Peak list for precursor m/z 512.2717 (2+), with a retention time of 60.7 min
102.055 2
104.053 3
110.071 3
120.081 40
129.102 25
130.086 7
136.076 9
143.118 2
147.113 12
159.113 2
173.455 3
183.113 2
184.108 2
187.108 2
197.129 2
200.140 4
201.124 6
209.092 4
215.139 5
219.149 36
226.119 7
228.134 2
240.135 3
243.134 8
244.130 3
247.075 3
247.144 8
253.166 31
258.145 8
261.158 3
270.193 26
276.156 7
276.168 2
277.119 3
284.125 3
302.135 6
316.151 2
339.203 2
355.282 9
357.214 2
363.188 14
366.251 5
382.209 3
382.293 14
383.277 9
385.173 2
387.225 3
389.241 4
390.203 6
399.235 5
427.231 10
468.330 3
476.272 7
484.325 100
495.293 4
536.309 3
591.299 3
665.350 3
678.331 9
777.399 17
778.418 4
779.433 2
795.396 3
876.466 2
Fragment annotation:
- y1 +K, 147.11
- y2 +E, 276.16
- y3 +S, 363.19
- y4 +I, 476.27
- y5 +D, 591.30
- y6 +S, 678.33
- y7 +V, 777.40
- y8 +V, 876.47
- b2 +FV, 247.14
- y1-H2O, 129.10
- y1-NH3, 130.09
- y2-H2O, 258.15
- a2, 219.15
- int. VSD-H2O, 284.13
- int. VSD, 302.14
- int. SDI, 316.15
- immonium E, 102.06
- immonium F, 120.08
ID: FVVSDISEK [high, 99%]
Molecular formula: C46H74N10O16
Monoisotopic mass: 1022.5284 Da
Precursor mass error: +0.4 ppm
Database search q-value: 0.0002
From protein: Peptidase S8/S53 domain-containing protein (HMPREF0397_1983, D5RFJ8)
Protein positions: 550-558
Protein's organism: Fusobacterium nucleatum
Neutral mass: 1022.529 Da
Probably mixed in: DKIEFLEK (2+, m/z 511.28): b2 244.13, b3 357.21, y3 389.24, y4 536.31, y5 665.35

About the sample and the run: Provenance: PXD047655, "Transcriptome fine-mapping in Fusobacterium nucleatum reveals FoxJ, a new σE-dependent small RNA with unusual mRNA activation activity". The sample under study is from Fusobacterium nucleatum subsp. nucleatum ATCC 23726. Proteins were proteolysed with trypsin. The spectra come from Orbitrap Fusion, and fragmentation was by HCD.